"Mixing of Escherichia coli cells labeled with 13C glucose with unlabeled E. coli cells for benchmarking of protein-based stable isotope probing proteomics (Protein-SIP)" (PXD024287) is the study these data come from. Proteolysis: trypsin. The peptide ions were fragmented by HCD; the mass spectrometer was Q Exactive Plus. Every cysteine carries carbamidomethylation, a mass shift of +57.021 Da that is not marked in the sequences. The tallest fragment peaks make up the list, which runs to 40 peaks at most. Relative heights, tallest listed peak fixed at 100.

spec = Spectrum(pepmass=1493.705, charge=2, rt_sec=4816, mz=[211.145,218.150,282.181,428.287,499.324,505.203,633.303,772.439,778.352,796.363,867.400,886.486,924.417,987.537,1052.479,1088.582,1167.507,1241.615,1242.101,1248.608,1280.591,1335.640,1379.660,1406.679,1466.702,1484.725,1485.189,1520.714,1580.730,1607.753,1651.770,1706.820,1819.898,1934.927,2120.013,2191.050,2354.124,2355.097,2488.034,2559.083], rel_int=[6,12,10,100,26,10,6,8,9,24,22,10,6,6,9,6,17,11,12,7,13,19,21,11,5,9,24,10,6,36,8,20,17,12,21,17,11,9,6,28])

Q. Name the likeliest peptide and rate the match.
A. GANFDKYAGQDIVSNASCTTNCLAPLAK (0.99)

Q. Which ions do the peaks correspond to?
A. 211.145 -> internal PL, 218.150 -> y2, 282.181 -> internal LAP, 428.287 -> y4, 499.324 -> y5, 505.203 -> b5, 633.303 -> b6, 772.439 -> y7, 778.352 -> b7-H2O, 796.363 -> b7, 867.400 -> b8, 886.486 -> y8, 924.417 -> b9, 987.537 -> y9, 1052.479 -> b10, 1088.582 -> y10, 1167.507 -> b11, 1241.615 -> y23++, 1248.608 -> y11, 1280.591 -> b12, 1335.640 -> y12, 1379.660 -> b13, 1406.679 -> y13, 1466.702 -> b14, 1485.189 -> parent-NH3++, 1520.714 -> y14, 1580.730 -> b15, 1607.753 -> y15, 1651.770 -> b16, 1706.820 -> y16, 1819.898 -> y17, 1934.927 -> y18, 2120.013 -> y20, 2191.050 -> y21, 2354.124 -> y22

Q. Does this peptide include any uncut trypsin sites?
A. Yes; the enzyme missed 1, after K6.